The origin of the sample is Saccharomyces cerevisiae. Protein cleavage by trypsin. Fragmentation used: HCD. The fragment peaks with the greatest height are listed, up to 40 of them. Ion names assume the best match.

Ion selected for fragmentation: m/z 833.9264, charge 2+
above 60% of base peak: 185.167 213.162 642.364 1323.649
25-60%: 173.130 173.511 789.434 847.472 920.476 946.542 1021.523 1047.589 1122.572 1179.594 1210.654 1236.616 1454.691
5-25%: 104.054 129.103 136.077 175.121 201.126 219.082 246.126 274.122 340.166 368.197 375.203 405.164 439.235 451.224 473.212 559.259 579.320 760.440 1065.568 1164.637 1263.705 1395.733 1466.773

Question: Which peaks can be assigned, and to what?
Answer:
- 104.054: M immonium
- 175.121: y1
- 185.167: a2
- 213.162: b2
- 219.082: int MS
- 375.203: y3
- 642.364: y6
- 789.434: y7
- 920.476: y8
- 1021.523: y9
- 1122.572: y10
- 1179.594: y11
- 1236.616: y12
- 1323.649: y13
- 1454.691: y14

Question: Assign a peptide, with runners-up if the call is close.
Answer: IVMSGGTTMFPGIAER, 99%

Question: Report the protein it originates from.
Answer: Actin (ACT1, P60010), residues 297 to 312.

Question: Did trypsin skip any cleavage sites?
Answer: Count: 0.